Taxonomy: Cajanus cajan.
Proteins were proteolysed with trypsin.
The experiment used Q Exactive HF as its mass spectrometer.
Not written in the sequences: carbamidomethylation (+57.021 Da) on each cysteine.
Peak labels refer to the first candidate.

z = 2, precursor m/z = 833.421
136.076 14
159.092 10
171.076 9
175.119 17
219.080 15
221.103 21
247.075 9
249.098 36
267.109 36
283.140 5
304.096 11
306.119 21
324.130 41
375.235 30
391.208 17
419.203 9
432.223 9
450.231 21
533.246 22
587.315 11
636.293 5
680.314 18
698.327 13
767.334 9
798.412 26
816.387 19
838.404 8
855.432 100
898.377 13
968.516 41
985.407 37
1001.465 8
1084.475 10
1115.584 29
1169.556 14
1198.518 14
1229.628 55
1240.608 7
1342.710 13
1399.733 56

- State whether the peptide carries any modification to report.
  No modifications to list.

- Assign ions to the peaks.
  175.119 (y1), 249.098 (b2-H2O), 267.109 (b2), 306.119 (b3-H2O), 324.130 (b3), 375.235 (y3), 419.203 (b4-H2O), 432.223 (int. GINF), 533.246 (b5-H2O), 587.315 (y5), 680.314 (b6-H2O), 698.327 (b6), 798.412 (y7), 838.404 (y8-NH3), 855.432 (y8), 968.516 (y9), 1115.584 (y10), 1229.628 (y11), 1342.710 (y12), 1399.733 (y13)

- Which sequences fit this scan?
  EHGINFIGPNPDSIR, 99%

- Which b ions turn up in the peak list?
  b2, b3 and b6.

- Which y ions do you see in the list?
  y1, y3, y5, y7, y8, y9, y10, y11, y12 and y13.